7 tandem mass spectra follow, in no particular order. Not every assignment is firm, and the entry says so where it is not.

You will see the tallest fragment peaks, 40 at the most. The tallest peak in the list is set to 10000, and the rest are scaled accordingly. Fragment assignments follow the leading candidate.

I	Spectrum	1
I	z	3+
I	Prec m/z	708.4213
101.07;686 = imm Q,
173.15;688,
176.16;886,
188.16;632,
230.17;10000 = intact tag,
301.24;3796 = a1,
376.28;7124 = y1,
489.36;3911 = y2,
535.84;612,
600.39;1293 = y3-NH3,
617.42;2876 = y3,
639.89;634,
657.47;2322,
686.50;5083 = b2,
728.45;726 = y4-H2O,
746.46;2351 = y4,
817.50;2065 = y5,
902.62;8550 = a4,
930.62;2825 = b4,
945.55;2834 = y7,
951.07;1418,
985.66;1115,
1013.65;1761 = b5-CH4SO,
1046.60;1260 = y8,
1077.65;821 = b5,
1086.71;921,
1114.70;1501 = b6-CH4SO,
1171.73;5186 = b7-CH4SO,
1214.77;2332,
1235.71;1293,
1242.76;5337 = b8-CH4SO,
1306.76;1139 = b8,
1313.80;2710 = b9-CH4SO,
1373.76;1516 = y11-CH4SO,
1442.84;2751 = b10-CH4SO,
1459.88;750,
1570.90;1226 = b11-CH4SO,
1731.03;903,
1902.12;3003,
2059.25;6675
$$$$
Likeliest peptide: [TMT6plex]-VK[TMT6plex]PFM[Oxidation]TGAAEQIK[TMT6plex] (confidence 99%)
Calculated mass: 2122.2429 Da
Precursor mass error: -0.4 ppm
Share of listed intensity explained: 77%

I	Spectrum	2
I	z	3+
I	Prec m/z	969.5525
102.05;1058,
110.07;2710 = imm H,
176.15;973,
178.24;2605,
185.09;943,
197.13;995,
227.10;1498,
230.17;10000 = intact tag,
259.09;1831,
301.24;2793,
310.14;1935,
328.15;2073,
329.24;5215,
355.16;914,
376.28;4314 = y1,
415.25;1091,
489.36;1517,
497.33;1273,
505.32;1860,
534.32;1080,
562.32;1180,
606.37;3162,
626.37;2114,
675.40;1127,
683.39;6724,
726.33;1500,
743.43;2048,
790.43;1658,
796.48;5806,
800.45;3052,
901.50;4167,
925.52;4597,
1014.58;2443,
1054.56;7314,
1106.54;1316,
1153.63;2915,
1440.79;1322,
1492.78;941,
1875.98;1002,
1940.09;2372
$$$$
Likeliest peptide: [TMT6plex]-EQLVQAVHDNQILIVIGETGSGK[TMT6plex] (confidence 60%) or anything else (confidence 40%)

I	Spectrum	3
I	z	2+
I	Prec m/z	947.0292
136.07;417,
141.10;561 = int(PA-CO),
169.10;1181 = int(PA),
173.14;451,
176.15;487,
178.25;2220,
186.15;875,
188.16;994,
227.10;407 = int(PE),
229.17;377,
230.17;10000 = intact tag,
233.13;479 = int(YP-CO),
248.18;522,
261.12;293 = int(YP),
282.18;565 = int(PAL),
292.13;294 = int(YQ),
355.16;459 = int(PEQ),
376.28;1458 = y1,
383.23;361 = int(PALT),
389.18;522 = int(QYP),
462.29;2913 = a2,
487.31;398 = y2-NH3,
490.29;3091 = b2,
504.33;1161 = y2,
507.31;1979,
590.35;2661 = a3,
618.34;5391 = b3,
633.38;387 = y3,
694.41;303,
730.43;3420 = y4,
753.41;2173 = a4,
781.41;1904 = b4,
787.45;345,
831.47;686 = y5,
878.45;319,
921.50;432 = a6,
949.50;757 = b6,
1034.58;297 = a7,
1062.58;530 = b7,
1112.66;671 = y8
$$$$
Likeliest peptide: [TMT6plex]-PYQYPALTPEQK[TMT6plex] (confidence 99%)
Calculated mass: 1892.0449 Da
Precursor mass error: -0.6 ppm
Share of listed intensity explained: 82%

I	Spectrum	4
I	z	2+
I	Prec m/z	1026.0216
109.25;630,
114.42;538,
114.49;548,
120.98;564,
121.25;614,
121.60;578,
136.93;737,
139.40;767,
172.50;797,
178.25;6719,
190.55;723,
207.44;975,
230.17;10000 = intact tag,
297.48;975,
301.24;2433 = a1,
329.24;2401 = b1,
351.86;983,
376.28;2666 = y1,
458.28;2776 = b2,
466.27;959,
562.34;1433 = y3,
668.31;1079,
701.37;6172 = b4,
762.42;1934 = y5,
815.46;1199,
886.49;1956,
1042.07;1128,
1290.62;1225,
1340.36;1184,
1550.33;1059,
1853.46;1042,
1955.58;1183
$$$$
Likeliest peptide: [TMT6plex]-VEQDLAMGTDAEGEK[TMT6plex] (confidence 90%)
Calculated mass: 2050.0294 Da
Precursor mass error: -0.4 ppm
Share of listed intensity explained: 51%

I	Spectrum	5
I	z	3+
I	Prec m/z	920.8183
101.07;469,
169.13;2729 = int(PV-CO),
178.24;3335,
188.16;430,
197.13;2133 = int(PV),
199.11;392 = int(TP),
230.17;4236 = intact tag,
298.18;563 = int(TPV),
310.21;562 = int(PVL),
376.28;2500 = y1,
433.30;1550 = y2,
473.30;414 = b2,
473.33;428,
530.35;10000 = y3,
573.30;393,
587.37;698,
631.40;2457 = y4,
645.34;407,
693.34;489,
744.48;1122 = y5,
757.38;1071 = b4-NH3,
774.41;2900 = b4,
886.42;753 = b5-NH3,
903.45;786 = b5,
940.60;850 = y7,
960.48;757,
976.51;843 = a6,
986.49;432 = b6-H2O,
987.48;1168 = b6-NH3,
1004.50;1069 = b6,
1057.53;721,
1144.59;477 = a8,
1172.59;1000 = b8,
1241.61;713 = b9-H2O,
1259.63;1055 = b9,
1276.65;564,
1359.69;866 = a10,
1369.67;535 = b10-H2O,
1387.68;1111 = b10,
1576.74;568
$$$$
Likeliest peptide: [TMT6plex]-SRWDETPASQMGGSTPVLTPGK[TMT6plex] (confidence 99%)
Calculated mass: 2759.4318 Da
Precursor mass error: +0.5 ppm
Share of listed intensity explained: 83%

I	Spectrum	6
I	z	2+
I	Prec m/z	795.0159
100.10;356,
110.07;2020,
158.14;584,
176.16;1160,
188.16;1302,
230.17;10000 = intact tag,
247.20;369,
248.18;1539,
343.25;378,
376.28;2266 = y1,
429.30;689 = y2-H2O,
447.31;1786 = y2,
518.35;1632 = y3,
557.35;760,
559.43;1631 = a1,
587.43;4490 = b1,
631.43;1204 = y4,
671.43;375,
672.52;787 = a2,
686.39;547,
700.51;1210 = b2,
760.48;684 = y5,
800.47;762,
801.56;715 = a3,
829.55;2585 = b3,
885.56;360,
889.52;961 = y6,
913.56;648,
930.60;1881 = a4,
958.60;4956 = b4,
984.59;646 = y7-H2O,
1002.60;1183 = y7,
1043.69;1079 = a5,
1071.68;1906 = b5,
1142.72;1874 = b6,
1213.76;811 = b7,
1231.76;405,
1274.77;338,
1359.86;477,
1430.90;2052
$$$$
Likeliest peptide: [TMT6plex]-K[TMT6plex]IEEIAAK[TMT6plex] (confidence 99%)
Calculated mass: 1588.0168 Da
Precursor mass error: +0.3 ppm
Share of listed intensity explained: 76%

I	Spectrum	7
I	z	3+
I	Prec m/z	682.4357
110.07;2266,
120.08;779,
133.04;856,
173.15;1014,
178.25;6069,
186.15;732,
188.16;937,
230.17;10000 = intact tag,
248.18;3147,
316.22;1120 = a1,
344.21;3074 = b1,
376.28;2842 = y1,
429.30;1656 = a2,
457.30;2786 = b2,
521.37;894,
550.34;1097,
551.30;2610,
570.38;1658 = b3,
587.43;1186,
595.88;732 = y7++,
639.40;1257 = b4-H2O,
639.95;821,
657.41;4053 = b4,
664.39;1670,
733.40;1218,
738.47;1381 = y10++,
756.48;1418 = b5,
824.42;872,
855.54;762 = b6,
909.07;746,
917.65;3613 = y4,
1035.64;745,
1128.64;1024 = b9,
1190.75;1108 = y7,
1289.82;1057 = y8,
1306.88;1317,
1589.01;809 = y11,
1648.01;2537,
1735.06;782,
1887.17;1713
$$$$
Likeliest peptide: [TMT6plex]-NILSVVGTDALK[TMT6plex]K[TMT6plex] (confidence 99%)
Calculated mass: 2044.2865 Da
Precursor mass error: -0.6 ppm
Share of listed intensity explained: 54%

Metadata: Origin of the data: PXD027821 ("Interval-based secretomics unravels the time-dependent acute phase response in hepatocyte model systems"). The sample material stems from Homo sapiens. Proteins were cut into peptides with trypsin. The experiment used Q Exactive as its mass spectrometer.